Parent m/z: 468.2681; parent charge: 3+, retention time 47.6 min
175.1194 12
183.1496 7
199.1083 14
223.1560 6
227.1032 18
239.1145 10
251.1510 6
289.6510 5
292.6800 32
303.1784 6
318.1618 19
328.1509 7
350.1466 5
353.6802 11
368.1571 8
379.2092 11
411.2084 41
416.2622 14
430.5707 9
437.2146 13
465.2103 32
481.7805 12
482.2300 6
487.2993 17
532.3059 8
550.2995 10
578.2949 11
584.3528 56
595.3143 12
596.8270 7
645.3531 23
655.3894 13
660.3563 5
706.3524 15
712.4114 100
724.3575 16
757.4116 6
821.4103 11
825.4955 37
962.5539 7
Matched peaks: 712.4114 = y7, 584.3528 = y5, 825.4955 = y8, 465.2103 = internal PETH, 292.6800 = y5(2+), 645.3531 = y12(2+), 227.1032 = internal PE, 487.2993 = y4, 199.1083 = internal PE-CO, 416.2622 = y3, 655.3894 = y6, 481.7805 = y9(2+), 175.1194 = y1, 578.2949 = b5, 379.2092 = internal HIGA, 550.2995 = a5, 239.1145 = internal TH, 430.5707 = y12(3+), 532.3059 = y10(2+), 368.1571 = internal ETH, 596.8270 = y11(2+), 183.1496 = a2, 328.1509 = internal PET, 962.5539 = y9, 223.1560 = internal HI-CO, 251.1510 = internal HI, 303.1784 = y2, 350.1466 = internal ETH-H2O, 289.6510 = b5(2+)
First choice: LPETHIGAPALQR 99%
Modifications: none
Molecular formula: C62H103N19O18
Monoisotopic mass: 1401.7728 Da
Precursor error: +6.9 ppm
Intensity explained: 77%
Bonds covered: 12 of 12
Source protein: Family with sequence similarity 98, member B (fam98b, A0PJS3)
Protein positions: 171-183
Protein's organism: Danio rerio
Stretches of unproven order: none

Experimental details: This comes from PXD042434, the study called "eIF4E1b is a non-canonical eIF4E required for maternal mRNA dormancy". Taxonomy: Danio rerio. Digest: trypsin. The fragments were produced by HCD.